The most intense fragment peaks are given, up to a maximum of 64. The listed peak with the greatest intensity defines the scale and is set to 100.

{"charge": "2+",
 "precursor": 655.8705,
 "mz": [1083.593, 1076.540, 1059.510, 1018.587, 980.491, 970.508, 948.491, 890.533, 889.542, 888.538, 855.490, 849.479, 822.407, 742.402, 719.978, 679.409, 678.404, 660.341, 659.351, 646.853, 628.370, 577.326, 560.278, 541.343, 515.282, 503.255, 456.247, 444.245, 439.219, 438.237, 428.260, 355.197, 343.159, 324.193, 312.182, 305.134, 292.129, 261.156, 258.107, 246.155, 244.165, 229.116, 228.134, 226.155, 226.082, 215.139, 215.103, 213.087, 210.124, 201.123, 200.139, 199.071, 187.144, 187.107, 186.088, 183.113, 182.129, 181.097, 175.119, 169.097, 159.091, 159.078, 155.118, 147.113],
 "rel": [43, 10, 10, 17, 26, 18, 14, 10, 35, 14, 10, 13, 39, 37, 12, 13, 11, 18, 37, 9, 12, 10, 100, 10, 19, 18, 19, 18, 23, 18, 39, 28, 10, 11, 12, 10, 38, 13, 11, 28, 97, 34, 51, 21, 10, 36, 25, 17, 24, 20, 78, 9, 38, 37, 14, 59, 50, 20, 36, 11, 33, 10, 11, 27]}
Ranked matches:
1. QVLDINLAAEPK - 99%
Modifications: none | Chemical formula: C58H99N15O19 | Calculated monoisotopic mass: 1309.7242 Da | Precursor error: +1.7 ppm | Share of listed intensity explained: 36% | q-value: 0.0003
Assigned peaks:
147.113	y1
244.165	y2
444.245	y4
515.282	y5
628.370	y6
742.402	y7
855.490	y8
970.508	y9
1083.593	y10
228.134	b2
456.247	b4
226.155	y2-H2O
355.197	y3-H2O
210.124	b2-H2O
324.193	b3-NH3
438.237	b4-H2O
439.219	b4-NH3
849.479	b8-H2O
200.139	a2
646.853	precursor-H2O 2+
343.159	internal-DIN

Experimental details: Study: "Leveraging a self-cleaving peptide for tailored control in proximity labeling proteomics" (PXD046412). The sample material stems from Homo sapiens. Conditions of this sample: material: cells; extract: streptavidin pull-down of biotinylated proteins. The sample was digested using trypsin. Mass spectrometer used: Q Exactive HF. Multiply charged fragments may be listed at their singly charged m/z, since the data were charge-deconvoluted.